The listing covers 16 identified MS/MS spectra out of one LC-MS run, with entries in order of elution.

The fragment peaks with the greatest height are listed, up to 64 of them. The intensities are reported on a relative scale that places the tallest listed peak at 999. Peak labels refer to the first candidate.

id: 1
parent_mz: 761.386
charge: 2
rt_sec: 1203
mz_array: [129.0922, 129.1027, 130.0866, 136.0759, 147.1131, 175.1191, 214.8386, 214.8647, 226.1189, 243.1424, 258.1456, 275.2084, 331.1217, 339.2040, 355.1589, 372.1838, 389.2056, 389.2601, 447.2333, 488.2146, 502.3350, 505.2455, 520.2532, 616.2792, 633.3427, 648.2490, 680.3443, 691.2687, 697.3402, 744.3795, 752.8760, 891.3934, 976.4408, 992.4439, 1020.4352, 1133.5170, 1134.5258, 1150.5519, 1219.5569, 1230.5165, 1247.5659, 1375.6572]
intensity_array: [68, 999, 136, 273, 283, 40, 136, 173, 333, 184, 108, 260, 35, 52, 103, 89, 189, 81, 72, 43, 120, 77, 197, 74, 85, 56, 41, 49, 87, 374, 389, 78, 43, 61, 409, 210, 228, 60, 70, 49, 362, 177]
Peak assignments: [(147.1131, "y1 +K"), (275.2084, "y2 +K"), (502.3350, "y4 +LN"), (891.3934, "b7"), (1020.4352, "b8 +E"), (1133.5170, "b9 +L"), (1247.5659, "b10 +N"), (1375.6572, "b11 +K"), (129.1027, "y1-H2O"), (130.0866, "y1-NH3"), (992.4439, "a8"), (752.8760, "prec-NH3^2"), (136.0759, "immonium Y"), (1134.5258, "b9+i")]
Sequence: YNNERDVELNKK, 90%
Mods: none
Molecular formula: C64H104N20O23
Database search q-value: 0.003

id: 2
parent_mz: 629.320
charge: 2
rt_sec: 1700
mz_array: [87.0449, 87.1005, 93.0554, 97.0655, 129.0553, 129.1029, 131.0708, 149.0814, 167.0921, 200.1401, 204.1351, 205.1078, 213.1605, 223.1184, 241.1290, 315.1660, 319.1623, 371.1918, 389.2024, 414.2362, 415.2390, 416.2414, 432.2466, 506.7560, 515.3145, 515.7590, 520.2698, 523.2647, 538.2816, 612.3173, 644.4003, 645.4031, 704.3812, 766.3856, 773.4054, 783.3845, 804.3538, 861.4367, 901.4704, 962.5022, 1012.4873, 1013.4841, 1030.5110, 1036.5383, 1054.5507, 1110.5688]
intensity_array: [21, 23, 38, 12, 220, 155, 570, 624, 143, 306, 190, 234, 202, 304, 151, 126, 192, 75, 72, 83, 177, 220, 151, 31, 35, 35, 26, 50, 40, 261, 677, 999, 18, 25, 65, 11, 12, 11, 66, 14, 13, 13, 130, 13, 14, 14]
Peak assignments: [(523.2647, "y4"), (773.4054, "y6 +IH"), (901.4704, "y7 +Q"), (1030.5110, "y8 +E"), (515.7590, "y8^2"), (1012.4873, "b8"), (1013.4841, "y8-NH3"), (200.1401, "a2")]
Sequence: NIEQIHNYAR, 90%
Mods: none
Molecular formula: C54H84N18O17
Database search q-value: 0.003

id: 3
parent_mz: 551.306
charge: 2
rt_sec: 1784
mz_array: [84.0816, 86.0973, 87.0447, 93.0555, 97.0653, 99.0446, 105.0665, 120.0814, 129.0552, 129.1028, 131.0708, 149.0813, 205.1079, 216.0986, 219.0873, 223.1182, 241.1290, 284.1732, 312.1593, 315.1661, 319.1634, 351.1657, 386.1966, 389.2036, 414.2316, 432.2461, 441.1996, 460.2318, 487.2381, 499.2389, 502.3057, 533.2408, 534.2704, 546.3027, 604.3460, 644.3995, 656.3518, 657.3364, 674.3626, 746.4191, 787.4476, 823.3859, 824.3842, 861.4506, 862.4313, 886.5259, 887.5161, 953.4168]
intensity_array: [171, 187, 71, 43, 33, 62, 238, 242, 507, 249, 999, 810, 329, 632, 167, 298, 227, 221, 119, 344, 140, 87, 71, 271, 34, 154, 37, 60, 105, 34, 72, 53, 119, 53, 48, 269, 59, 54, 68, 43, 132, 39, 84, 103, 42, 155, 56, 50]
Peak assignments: [(284.1732, "y2 +HK"), (546.3027, "y4 +YV"), (674.3626, "y5 +Q"), (787.4476, "y6 +L"), (886.5259, "y7 +V"), (216.0986, "b2 +SQ"), (315.1661, "b3 +V"), (129.1028, "y1-H2O"), (657.3364, "y5-NH3"), (84.0816, "immonium K-NH3"), (86.0973, "immonium L/I")]
Sequence: SQVLQYVHK, 99%
Mods: none
Molecular formula: C50H80N14O14
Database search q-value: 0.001

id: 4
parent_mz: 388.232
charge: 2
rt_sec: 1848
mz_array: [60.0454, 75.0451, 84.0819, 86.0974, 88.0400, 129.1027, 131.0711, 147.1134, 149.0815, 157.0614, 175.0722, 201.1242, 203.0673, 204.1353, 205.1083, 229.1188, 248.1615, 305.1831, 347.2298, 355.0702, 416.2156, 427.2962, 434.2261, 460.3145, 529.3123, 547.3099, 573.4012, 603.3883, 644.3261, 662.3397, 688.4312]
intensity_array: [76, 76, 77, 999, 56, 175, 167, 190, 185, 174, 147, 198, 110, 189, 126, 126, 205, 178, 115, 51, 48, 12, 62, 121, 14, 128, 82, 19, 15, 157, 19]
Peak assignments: [(147.1134, "y1 +K"), (248.1615, "y2 +T"), (347.2298, "y3 +V"), (460.3145, "y4 +L"), (573.4012, "y5 +I"), (688.4312, "y6 +D"), (203.0673, "b2 +SD"), (129.1027, "y1-H2O"), (60.0454, "a1"), (175.0722, "a2"), (201.1242, "int. VT"), (229.1188, "int. DI"), (427.2962, "int. ILVT"), (84.0819, "immonium K-NH3"), (86.0974, "immonium L/I"), (88.0400, "immonium D")]
Sequence: SDILVTK, 99%
Mods: none
Molecular formula: C34H62N8O12
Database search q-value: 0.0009

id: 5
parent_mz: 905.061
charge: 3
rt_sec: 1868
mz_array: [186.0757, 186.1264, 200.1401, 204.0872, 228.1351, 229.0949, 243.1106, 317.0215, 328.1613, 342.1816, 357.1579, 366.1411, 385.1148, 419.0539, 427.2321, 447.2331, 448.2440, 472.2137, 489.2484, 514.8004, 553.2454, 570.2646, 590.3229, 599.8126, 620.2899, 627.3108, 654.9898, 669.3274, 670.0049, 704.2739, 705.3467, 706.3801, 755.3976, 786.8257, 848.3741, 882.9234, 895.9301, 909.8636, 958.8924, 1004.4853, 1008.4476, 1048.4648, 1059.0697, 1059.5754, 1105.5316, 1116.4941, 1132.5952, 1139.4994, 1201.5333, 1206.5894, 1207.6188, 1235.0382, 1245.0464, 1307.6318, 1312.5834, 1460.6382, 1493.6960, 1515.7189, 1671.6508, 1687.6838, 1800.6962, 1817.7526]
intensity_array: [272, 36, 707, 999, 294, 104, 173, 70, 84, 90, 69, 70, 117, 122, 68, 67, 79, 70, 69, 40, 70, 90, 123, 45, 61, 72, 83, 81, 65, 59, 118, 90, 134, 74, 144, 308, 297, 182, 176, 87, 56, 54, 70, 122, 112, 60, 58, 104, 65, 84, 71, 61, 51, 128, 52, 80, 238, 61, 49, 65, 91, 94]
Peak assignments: [(489.2484, "y4"), (620.2899, "y5 +M"), (848.3741, "y7 +NN"), (1116.4941, "y9 +MH"), (786.8257, "y13^2"), (1817.7526, "y15 +MN"), (958.8924, "y16^2 +V"), (1008.4476, "y17^2 +V"), (228.1351, "b2 +NI"), (342.1816, "b3 +N"), (472.2137, "y4-NH3"), (1800.6962, "y15-NH3"), (1235.0382, "y21-NH3^2"), (200.1401, "a2"), (357.1579, "int. NQN"), (427.2321, "int. NNVV")]
Sequence: NINQNNVVMNNNNNMHNNMNNNK, 90%
Mods: none
Molecular formula: C104H169N41O39S3
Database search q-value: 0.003

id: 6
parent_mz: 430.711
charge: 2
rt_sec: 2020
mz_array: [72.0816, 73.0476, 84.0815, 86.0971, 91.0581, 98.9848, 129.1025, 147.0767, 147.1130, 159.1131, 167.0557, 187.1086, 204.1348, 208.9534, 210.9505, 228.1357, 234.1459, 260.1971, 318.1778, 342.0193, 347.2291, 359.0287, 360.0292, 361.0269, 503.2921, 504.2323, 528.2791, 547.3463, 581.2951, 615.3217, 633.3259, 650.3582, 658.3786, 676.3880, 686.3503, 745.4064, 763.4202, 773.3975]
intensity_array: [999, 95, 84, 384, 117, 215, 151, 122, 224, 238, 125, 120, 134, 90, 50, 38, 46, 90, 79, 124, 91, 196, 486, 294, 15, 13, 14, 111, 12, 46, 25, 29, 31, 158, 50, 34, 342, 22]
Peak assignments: [(147.1130, "y1 +K"), (234.1459, "y2 +S"), (528.2791, "y4 +FF"), (615.3217, "y5 +S"), (686.3503, "y6 +A"), (773.3975, "y7 +S"), (129.1025, "y1-H2O"), (147.0767, "a2"), (84.0815, "immonium K-NH3")]
Sequence: SSASFFSK, 90%
Mods: none
Molecular formula: C39H57N9O13
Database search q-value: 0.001

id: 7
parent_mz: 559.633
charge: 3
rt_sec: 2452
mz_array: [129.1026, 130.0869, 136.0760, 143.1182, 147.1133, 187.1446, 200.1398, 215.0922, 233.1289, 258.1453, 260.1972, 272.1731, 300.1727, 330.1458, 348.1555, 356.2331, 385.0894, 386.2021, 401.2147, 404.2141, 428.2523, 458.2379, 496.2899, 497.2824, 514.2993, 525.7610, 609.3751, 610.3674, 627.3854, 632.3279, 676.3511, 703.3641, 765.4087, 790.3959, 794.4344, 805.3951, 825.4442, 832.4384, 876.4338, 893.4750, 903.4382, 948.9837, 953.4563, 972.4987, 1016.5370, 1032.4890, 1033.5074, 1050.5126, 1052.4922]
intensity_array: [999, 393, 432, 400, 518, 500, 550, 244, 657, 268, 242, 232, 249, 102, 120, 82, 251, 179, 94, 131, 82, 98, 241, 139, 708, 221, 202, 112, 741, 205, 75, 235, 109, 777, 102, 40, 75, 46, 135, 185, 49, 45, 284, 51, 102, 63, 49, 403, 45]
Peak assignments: [(147.1133, "y1 +K"), (404.2141, "y3 +EQ"), (632.3279, "y5 +EV"), (703.3641, "y6 +A"), (790.3959, "y7 +S"), (953.4563, "y8 +Y"), (1050.5126, "y9 +P"), (525.7610, "y9^2"), (401.2147, "b4"), (514.2993, "b5 +I"), (627.3854, "b6 +I"), (129.1026, "y1-H2O"), (130.0869, "y1-NH3"), (258.1453, "y2-NH3"), (386.2021, "y3-H2O"), (496.2899, "b5-H2O"), (609.3751, "b6-H2O"), (272.1731, "a3"), (330.1458, "int. PYS-H2O"), (348.1555, "int. PYS"), (136.0760, "immonium Y")]
Sequence: NKGTIIPYSAEVEQK, 99%
Mods: none
Molecular formula: C74H121N19O25
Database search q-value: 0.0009

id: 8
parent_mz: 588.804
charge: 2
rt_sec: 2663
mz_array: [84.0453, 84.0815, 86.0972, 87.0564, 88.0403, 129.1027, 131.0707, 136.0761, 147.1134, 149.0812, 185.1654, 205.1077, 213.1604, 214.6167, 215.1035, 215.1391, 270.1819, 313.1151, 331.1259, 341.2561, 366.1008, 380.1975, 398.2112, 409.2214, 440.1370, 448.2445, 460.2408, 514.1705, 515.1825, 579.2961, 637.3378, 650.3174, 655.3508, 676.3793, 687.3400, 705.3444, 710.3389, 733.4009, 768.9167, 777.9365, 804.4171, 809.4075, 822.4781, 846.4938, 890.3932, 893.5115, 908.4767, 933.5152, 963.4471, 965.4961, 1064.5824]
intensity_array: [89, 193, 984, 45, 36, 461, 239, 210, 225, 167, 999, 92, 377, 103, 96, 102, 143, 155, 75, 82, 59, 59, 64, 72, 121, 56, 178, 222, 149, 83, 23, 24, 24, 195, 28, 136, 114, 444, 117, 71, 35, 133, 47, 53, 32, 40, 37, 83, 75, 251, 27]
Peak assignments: [(409.2214, "y3 +AYR"), (676.3793, "y6 +PGI"), (733.4009, "y7 +G"), (933.5152, "y9 +SI"), (331.1259, "b3 +ENS"), (313.1151, "b3-H2O"), (84.0453, "immonium E-H2O"), (86.0972, "immonium L/I"), (87.0564, "immonium N"), (136.0761, "immonium Y")]
Sequence: ENSIGPGIAYR, 99%
Mods: none
Molecular formula: C51H81N15O17
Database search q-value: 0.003
Apparently also in the isolation window: IVGVVYSPESK, 2+, precursor 589.33. Ions: y1 147.1134, b2 213.1604, b3 270.1819, y4 460.2408, y6 710.3389, y7 809.4075, y8 908.4767, y9 965.4961

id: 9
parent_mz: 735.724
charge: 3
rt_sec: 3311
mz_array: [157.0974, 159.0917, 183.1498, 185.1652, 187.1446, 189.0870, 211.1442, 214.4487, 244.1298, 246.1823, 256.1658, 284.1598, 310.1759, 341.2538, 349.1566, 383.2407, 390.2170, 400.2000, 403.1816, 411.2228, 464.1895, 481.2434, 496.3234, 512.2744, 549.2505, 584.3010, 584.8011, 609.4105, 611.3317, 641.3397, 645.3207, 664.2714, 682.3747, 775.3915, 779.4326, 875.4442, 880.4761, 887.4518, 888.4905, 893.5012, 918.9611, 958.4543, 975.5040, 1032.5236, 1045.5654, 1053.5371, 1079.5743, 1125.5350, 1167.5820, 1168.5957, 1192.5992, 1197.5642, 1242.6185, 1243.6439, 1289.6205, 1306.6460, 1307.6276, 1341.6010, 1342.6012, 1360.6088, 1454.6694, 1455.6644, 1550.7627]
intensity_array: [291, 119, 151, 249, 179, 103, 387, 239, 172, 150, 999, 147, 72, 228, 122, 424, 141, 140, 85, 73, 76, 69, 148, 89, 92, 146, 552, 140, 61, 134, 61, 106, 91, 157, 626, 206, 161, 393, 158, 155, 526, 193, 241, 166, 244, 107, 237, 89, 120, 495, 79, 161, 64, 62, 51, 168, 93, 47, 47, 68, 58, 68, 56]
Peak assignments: [(246.1823, "y2 +VK"), (383.2407, "y3 +H"), (496.3234, "y4 +I"), (609.4105, "y5 +I"), (1045.5654, "y9"), (1192.5992, "y10 +M(+15.99)"), (1306.6460, "y11 +N"), (775.3915, "y13^2 +DK"), (875.4442, "y15^2 +SI"), (918.9611, "y16^2 +S"), (975.5040, "y17^2 +I"), (1053.5371, "y19^2 +GV"), (157.0974, "b2 +VG"), (256.1658, "b3 +V"), (1289.6205, "y11-NH3"), (645.3207, "y11-NH3^2"), (403.1816, "int. SSID")]
Sequence: VGVISSIDKNM(+15.99)GTYDIIHVK, 99%
Mods: oxidation on M11
Molecular formula: C97H161N25O31S
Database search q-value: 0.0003

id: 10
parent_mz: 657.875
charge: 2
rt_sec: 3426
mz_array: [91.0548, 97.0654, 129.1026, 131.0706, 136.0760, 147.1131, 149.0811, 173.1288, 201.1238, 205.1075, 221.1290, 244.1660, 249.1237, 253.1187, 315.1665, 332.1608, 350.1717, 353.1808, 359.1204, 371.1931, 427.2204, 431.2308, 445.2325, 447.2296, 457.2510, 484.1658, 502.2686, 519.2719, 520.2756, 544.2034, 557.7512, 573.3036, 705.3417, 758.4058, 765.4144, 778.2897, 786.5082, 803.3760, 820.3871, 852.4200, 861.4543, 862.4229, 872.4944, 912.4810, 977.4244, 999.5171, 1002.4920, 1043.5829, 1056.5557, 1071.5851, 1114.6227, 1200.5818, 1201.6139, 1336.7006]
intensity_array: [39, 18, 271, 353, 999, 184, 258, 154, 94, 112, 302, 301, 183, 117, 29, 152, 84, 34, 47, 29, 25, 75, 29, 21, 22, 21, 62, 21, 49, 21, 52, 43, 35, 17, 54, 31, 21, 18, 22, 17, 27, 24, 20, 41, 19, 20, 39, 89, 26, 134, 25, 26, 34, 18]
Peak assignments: [(147.1131, "y1 +K"), (244.1660, "y2 +P"), (872.4944, "y7"), (1114.6227, "y9 +LE"), (201.1238, "b2 +SI"), (861.4543, "b7"), (431.2308, "b7^2"), (1071.5851, "b9 +PI"), (129.1026, "y1-H2O"), (173.1288, "a2")]
Sequence: SILEDRFPIPK, 98%
Mods: none
Molecular formula: C61H99N15O17
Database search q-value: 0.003
Apparently also in the isolation window: LGSGSFGDIYVAK, 2+, precursor 657.34. Ions: b4 315.1665, y7 765.4144, y8 912.4810, y9 999.5171

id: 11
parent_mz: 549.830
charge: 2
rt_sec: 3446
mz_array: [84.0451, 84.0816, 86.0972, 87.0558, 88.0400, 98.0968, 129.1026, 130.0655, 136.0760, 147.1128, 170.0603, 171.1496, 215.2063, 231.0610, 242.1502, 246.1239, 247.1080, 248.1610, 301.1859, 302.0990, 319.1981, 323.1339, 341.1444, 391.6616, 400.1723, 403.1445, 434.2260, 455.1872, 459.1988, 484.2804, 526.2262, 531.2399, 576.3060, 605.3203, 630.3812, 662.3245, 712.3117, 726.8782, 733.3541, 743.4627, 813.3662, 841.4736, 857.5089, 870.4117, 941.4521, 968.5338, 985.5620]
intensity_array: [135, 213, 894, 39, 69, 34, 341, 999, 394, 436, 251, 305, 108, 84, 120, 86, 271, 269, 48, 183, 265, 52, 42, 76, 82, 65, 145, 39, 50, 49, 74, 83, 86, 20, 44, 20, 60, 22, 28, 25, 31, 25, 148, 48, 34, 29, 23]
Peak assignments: [(147.1128, "y1 +K"), (630.3812, "y5"), (743.4627, "y6 +I"), (857.5089, "y7 +N"), (985.5620, "y8 +Q"), (242.1502, "b2 +IQ"), (129.1026, "y1-H2O"), (968.5338, "y8-NH3"), (484.2804, "y8-H2O^2"), (84.0451, "immonium E-H2O"), (84.0816, "immonium K-NH3"), (86.0972, "immonium L/I"), (87.0558, "immonium N")]
Sequence: IQNIQELLK, 99%
Mods: none
Molecular formula: C49H87N13O15
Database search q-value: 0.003

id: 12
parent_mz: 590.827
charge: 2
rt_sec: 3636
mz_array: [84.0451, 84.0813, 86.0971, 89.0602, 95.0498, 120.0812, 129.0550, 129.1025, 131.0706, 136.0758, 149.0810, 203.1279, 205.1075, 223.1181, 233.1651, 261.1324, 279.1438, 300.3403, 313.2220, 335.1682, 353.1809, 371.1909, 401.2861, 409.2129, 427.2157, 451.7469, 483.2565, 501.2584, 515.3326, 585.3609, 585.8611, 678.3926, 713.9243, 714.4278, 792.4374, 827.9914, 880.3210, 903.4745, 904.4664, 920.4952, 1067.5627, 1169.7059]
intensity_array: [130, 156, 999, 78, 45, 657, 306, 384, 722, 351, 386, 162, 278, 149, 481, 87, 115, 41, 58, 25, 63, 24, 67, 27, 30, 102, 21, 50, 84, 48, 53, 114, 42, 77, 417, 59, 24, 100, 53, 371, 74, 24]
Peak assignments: [(401.2861, "y3 +LLR"), (515.3326, "y4 +N"), (678.3926, "y5 +Y"), (792.4374, "y6 +N"), (920.4952, "y7 +Q"), (1067.5627, "y8 +F"), (903.4745, "y7-NH3"), (233.1651, "a2"), (84.0451, "immonium Q-NH3"), (86.0971, "immonium L/I"), (120.0812, "immonium F"), (136.0758, "immonium Y")]
Sequence: LFQNYNLLR, 99%
Mods: none
Molecular formula: C55H85N15O14
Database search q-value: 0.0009

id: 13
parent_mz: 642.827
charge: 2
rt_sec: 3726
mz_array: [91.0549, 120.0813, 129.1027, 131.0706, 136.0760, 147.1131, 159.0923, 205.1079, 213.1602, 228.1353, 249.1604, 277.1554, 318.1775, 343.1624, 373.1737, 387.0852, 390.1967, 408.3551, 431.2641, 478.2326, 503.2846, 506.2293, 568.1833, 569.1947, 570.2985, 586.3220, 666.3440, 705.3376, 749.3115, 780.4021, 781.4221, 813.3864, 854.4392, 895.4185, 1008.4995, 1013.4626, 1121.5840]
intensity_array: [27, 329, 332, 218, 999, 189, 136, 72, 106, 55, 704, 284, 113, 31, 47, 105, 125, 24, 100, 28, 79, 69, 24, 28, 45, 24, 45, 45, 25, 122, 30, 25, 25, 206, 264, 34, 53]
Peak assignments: [(147.1131, "y1 +K"), (390.1967, "y3 +NE"), (503.2846, "y4 +L"), (666.3440, "y5 +Y"), (780.4021, "y6 +N"), (895.4185, "y7 +D"), (1008.4995, "y8 +I"), (1121.5840, "y9 +L"), (277.1554, "b2 +YL"), (129.1027, "y1-H2O"), (373.1737, "y3-NH3"), (249.1604, "a2"), (228.1353, "int. LN"), (343.1624, "int. IDN"), (506.2293, "int. IDNY"), (136.0760, "immonium Y")]
Sequence: YLIDNYLNEK, 99%
Mods: none
Molecular formula: C59H89N13O19
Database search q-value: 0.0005

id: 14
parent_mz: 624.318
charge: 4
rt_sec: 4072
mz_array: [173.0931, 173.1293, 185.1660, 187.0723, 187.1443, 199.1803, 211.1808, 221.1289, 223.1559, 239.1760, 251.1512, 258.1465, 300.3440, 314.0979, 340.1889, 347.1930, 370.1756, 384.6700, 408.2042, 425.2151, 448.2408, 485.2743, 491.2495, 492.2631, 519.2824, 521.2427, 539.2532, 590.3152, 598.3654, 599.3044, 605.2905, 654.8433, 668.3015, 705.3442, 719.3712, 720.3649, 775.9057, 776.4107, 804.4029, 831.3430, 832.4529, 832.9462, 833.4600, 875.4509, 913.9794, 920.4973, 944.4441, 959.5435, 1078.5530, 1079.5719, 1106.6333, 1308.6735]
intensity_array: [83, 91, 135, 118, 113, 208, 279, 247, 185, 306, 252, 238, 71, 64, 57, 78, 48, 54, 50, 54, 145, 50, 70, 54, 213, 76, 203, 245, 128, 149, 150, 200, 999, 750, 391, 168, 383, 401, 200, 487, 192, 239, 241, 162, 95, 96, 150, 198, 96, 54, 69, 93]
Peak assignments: [(491.2495, "y4"), (605.2905, "y5 +N"), (959.5435, "y8 +KLL"), (1106.6333, "y9 +F"), (1308.6735, "y11 +DS"), (654.8433, "y11^2"), (719.3712, "y12^2 +E"), (775.9057, "y13^2 +I"), (832.4529, "y14^2 +I"), (913.9794, "y15^2 +Y"), (251.1512, "b2 +HI"), (425.2151, "b4 +SS"), (539.2532, "b5 +N"), (668.3015, "b6 +E"), (944.4441, "b8 +YI"), (258.1465, "y2-NH3"), (521.2427, "b5-H2O"), (223.1559, "a2"), (519.2824, "int. EYII"), (776.4107, "y13^2+i")]
Sequence: HISSNEYIIEDSFKLLNSEQK, 99%
Mods: none
Molecular formula: C110H172N28O38
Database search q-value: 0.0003

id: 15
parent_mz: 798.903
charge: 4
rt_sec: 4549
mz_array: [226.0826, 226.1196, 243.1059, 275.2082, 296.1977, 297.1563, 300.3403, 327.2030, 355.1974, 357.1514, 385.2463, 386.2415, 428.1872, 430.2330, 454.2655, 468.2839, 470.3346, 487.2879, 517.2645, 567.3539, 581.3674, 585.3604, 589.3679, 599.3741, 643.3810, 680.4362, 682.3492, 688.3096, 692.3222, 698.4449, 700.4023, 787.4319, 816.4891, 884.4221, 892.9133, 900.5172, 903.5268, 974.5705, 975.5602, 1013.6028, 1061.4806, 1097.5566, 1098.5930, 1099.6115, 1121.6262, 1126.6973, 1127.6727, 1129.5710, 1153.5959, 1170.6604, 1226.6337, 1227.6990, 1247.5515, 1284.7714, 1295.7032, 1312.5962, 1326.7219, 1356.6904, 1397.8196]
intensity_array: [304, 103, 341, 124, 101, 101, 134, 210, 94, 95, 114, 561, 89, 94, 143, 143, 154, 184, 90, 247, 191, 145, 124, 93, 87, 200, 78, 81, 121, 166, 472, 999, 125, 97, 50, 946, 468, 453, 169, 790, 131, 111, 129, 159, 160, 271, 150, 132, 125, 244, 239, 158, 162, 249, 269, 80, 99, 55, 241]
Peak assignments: [(275.2082, "y2 +KK"), (589.3679, "y5 +NSI"), (816.4891, "y7 +NI"), (903.5268, "y8 +S"), (974.5705, "y9 +A"), (1121.6262, "y10 +F"), (1295.7032, "y12 +SS"), (243.1059, "b2 +NQ"), (357.1514, "b3 +N"), (428.1872, "b4 +A"), (892.9133, "b16^2"), (226.0826, "b2-NH3")]
Sequence: NQNANSIFQESSHIDVLSSFASNINSIKK, 90%
Mods: none
Molecular formula: C137H218N40O48
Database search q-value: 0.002

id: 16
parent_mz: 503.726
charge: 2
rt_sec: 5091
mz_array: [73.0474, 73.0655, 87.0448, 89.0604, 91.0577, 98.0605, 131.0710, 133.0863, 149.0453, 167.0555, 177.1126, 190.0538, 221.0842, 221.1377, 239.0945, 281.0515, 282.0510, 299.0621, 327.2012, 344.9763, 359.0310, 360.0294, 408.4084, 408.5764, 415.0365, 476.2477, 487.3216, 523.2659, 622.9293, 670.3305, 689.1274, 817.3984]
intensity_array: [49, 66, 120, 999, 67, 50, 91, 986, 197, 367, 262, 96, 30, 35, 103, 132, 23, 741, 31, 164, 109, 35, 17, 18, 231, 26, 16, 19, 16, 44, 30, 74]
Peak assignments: [(523.2659, "y4"), (670.3305, "y5 +F"), (817.3984, "y6 +F"), (190.0538, "b1 +(+42.01)-M(+15.99)")]
Sequence: (+42.01)-M(+15.99)FFNFSR, 90%
Mods: acetylation on the N-terminus and oxidation on M1
Molecular formula: C47H63N11O12S
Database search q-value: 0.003

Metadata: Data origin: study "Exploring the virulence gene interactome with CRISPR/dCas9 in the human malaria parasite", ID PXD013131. Sample source (organism): Plasmodium falciparum 3D7. Recorded for this sample: strain: 3D7. Peptides were produced with trypsin as the protease. Acquisition: HCD on Q Exactive HF-X.